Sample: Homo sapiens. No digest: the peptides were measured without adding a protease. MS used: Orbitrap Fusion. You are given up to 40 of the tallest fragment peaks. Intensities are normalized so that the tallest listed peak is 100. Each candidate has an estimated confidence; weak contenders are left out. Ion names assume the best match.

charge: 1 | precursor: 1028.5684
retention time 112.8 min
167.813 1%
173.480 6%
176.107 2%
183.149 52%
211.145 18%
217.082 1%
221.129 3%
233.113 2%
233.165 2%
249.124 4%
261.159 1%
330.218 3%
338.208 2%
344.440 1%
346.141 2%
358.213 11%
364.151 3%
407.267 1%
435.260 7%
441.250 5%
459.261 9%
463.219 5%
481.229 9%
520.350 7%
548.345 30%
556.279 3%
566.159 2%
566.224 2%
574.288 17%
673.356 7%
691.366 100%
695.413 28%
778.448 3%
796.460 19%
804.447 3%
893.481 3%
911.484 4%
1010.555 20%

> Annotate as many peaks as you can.
y2 +DV 233.113
y4 +FT 481.229
y6 +PI 691.366
y7 +I 804.447
b3 +[-17.0265]-QLI 338.208
b4 +P 435.260
b5 +I 548.345
b6 +F 695.413
b7 +T 796.460
b8 +D 911.484
y4-18 463.219
y6-18 673.356
b7-18 778.448
b8-18 893.481
a4 407.267
a5 520.350
precursor-18 1010.555
IP-28 internal 183.149
IP internal 211.145
TD internal 217.082
FT-28 internal 221.129
IF-28 internal 233.165
FT internal 249.124
IF internal 261.159
FTD-18 internal 346.141
PIF internal 358.213
FTD internal 364.151
PIFT internal 459.261
PIFTD internal 574.288

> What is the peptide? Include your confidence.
{"[-17.0265]-QLIPIFTDV": "firm"}

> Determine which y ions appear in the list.
y2, y4, y6 and y7.